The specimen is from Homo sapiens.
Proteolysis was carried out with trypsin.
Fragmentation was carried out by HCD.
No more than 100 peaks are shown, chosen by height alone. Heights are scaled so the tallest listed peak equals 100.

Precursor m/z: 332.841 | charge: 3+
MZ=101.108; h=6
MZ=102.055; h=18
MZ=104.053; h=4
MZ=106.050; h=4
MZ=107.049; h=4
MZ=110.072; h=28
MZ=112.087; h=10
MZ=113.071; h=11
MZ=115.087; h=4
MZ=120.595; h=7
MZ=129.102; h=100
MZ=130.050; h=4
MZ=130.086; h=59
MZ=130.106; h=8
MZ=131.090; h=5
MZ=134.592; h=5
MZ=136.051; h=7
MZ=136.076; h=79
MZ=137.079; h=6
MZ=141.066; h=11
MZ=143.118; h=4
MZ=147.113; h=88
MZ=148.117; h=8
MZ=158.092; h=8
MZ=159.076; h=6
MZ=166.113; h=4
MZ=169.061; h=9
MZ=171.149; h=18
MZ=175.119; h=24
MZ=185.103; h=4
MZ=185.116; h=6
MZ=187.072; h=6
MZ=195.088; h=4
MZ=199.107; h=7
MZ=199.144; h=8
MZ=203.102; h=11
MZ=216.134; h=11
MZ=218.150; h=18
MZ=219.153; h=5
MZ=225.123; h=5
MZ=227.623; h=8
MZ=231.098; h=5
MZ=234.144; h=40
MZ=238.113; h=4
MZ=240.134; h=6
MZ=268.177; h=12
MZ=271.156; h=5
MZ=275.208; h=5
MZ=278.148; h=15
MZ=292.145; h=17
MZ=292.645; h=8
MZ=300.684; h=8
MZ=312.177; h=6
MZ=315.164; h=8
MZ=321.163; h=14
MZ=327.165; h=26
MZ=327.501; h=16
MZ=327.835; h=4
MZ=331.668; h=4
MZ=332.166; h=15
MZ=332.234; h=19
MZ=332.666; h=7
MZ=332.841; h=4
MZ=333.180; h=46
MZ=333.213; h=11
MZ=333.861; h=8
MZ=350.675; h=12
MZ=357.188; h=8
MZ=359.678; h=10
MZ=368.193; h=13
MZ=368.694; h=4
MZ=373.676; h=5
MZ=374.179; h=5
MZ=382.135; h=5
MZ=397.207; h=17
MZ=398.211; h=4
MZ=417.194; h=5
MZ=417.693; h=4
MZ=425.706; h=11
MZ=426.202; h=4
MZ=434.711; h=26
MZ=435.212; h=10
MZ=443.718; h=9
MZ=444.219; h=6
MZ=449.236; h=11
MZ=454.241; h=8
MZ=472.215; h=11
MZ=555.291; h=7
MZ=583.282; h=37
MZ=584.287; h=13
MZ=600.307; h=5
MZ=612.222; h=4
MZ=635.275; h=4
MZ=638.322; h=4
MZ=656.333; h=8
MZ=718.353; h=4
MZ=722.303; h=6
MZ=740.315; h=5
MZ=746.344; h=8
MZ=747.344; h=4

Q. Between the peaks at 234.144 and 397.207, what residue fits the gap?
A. The gap equals 163.063 and corresponds to tyrosine (Y), which has a residue mass of 163.063.

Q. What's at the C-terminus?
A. Lysine, written K.

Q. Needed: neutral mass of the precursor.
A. 995.501 Da, the result of (m/z minus 1.00728) times 3.

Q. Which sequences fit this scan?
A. KREGEYSK (near certain, 98%)

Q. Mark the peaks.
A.
147.113 y1+ +K
234.144 y2+ +S
397.207 y3+ +Y
199.107 y3++
434.711 y7++
600.307 b5+
425.706 b7++ +YS
129.102 y1-H2O+
130.086 y1-NH3+
216.134 y2-H2O+
426.202 y7-NH3++
268.177 b2-NH3+
134.592 b2-NH3++
454.241 b4-NH3+
227.623 b4-NH3++
746.344 b6-NH3+
373.676 b6-NH3++
417.194 b7-NH3++
101.108 a1+
327.165 precursor-NH3+++
332.841 precursor+++
159.076 internal-EG-CO
169.061 internal-EG-H2O
187.072 internal-EG
472.215 internal-REGE
102.055 imm E
112.087 imm R-NH3
136.076 imm Y
130.106 y1-H2O+ isotope
131.090 y1-NH3+ isotope
137.079 imm Y isotope
148.117 y1+ isotope
327.501 precursor-NH3+++ isotope
327.835 precursor-NH3+++ 2nd isotope
374.179 b6-NH3++ isotope
398.211 y3+ isotope
417.693 b7-NH3++ isotope
435.212 y7++ isotope
747.344 b6-NH3+ isotope

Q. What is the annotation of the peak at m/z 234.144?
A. m/z 234.144 is identified as y2+, representing the last 2 residues (SK), charge 1+.